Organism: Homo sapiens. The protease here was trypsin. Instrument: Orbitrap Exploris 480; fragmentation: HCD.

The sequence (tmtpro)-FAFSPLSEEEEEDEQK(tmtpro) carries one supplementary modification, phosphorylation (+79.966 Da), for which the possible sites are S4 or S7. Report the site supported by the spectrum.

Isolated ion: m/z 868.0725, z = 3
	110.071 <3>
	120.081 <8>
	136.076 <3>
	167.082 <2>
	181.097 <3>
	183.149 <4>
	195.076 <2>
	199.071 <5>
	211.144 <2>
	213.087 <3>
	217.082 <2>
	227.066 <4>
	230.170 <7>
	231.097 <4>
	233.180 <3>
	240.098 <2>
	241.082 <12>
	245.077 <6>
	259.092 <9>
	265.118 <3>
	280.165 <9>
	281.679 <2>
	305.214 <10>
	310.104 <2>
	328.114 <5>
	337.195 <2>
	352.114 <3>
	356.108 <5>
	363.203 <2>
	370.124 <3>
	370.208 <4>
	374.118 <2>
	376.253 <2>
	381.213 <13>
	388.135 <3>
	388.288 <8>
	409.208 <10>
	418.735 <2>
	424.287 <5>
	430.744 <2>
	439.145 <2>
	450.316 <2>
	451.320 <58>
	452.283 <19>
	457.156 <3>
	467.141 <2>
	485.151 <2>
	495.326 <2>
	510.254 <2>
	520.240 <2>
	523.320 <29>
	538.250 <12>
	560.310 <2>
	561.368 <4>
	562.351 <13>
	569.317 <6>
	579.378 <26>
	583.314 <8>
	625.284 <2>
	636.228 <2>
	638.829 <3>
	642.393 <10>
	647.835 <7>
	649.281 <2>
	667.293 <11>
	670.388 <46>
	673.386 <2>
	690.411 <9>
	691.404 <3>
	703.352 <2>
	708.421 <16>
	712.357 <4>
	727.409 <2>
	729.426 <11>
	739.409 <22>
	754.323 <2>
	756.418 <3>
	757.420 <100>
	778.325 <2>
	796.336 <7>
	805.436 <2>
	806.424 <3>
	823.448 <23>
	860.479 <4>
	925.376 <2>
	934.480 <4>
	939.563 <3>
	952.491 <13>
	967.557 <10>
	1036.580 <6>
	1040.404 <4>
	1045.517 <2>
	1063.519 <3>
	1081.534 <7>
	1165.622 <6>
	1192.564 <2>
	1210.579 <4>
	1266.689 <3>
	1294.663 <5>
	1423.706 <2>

Modified at S7: (tmtpro)-FAFSPLS(ph)EEEEEDEQK(tmtpro). What is seen for b4 at 757.420 and b6 at 967.557 fits S7 and does not fit S4.

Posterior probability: 0.95
Peak annotations: 451.320 y1, 579.378 y2, 708.421 y3, 823.448 y4, 952.491 y5, 1081.534 y6, 1210.579 y7, 452.283 b1, 523.320 b2, 670.388 b3, 757.420 b4, 967.557 b6, 561.368 y2-H2O, 562.351 y2-NH3, 281.679 y2-NH3^2, 690.411 y3-H2O, 805.436 y4-H2O, 806.424 y4-NH3, 934.480 y5-H2O, 1063.519 y6-H2O, 1192.564 y7-H2O, 739.409 b4-H2O, 1036.580 b7-H3PO4, 1165.622 b8-H3PO4, 1294.663 b9-H3PO4, 1423.706 b10-H3PO4, 424.287 a1, 495.326 a2, 642.393 a3, 729.426 a4, 939.563 a6, 183.149 internal-PL-CO, 211.144 internal-PL, 217.082 internal-ED-CO, 227.066 internal-ED-H2O, 231.097 internal-EE-CO, 241.082 internal-EE-H2O, 245.077 internal-ED, 259.092 internal-EE, 356.108 internal-EED-H2O, 370.124 internal-EEE-H2O, 374.118 internal-EED, 388.135 internal-EEE, 636.228 internal-PLS(ph)EE, 120.081 immonium F, 305.214 whole tag